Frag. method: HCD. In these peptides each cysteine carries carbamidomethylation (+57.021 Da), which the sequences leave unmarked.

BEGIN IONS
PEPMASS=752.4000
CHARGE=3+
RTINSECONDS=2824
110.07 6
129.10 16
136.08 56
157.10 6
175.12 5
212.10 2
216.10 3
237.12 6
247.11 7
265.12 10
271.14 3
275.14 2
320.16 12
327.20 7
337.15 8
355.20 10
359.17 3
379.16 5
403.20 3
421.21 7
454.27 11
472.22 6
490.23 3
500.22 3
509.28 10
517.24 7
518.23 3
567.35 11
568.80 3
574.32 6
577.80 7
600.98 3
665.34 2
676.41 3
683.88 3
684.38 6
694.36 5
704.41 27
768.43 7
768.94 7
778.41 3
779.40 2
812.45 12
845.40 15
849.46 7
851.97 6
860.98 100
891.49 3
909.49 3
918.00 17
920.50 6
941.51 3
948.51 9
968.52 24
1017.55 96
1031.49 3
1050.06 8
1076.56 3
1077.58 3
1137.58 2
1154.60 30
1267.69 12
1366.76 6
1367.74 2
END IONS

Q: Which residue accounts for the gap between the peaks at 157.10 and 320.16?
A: It works out to 163.06, which fits tyrosine (Y) (residue mass 163.06).

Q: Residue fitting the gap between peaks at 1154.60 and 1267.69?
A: The gap equals 113.09 and corresponds to leucine or isoleucine (L/I), which has a residue mass of 113.08.

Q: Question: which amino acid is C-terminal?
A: It is arginine (R).

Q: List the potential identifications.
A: GVYTNPSGIVLHPAGYQNVLR
Confidence: secure, 99%

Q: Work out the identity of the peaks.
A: 860.98 y16(2+); 1017.55 y9; 136.08 immonium Y; 1154.60 y10; 968.52 y18(2+); 918.00 y17(2+); 129.10 a2; 1267.69 y11; 320.16 b3; 812.45 y15(2+); 454.27 int PSGIV; 567.35 int PSGIVL; 509.28 y9(2+); 265.12 int YT; 355.20 int PSGI; 1050.06 y19(2+); 768.94 y14(2+); 849.46 y7; 421.21 b4; 247.11 int YT-H2O; 577.80 y10(2+); 327.20 int NVL; 517.24 b5-H2O; 237.12 int YT-CO; 157.10 b2; 920.50 y8; 1366.76 y12; 110.07 immonium H; 851.97 y16-H2O(2+); 379.16 int YTN; 175.12 y1; 909.49 y17-NH3(2+); 403.20 b4-H2O; 683.88 y12(2+); 216.10 int TN; 1137.58 y10-NH3; 212.10 int NP

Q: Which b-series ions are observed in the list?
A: b2, b3 and b4.

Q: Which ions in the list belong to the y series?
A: y1, y7, y8, y9, y10, y11, y12, y14, y15, y16, y17, y18 and y19.

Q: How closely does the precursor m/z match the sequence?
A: Expected m/z 752.4026; deviation -3.4 ppm.